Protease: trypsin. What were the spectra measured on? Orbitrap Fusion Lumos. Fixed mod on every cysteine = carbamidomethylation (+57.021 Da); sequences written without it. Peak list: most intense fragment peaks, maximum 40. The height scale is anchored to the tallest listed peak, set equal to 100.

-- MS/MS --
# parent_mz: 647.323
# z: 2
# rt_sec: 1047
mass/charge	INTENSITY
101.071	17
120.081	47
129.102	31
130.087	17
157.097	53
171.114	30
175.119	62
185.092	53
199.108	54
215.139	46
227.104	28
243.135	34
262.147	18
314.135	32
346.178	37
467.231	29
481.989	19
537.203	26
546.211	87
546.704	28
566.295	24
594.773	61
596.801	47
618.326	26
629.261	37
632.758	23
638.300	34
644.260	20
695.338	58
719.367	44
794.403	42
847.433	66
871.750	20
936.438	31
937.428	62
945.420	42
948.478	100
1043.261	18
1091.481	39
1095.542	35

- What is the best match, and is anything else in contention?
  TPFTQTSDLQR
Confidence in the match: 99%
Close rivals: none close

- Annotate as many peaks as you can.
  101.07: imm Q, 120.08: imm F, 171.11: a2, 175.12: y1, 199.11: b2, 346.18: b3, 596.80: y10^2, 618.33: y5, 719.37: y6, 847.43: y7, 948.48: y8, 1095.54: y9

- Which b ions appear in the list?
  b2 and b3.

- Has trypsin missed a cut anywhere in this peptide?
  Zero.